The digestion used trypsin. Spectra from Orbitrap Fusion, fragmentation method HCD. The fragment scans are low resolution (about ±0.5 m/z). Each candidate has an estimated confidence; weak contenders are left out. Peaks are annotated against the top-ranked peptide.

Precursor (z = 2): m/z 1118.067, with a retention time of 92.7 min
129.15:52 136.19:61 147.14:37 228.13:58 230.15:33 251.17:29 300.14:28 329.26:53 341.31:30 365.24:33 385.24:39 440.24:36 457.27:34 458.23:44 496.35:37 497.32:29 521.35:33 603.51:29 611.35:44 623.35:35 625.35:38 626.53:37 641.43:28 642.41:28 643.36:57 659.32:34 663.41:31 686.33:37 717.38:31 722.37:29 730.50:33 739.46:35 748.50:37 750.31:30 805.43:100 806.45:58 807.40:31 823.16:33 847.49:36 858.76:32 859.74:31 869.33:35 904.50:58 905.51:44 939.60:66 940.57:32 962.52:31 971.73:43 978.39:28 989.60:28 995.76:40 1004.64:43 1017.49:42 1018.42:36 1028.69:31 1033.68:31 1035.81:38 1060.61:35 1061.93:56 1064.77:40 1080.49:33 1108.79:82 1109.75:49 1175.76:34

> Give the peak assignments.
y1+ +K 147.14
y3+ +AF 365.24
y5+ +GV 521.35
y7+ +AA 663.41
y9+ +LA 847.49
y10+ +D 962.52
y12+ +NV 1175.76
b4+ 458.23
b9+ 1060.61
y1-H2O+ 129.15
b4-H2O+ 440.24
a3+ 329.26
prec-H2O++ 1108.79

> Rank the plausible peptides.
LDQTEMDKVNVDLAAAGVAFK (confidence 99%)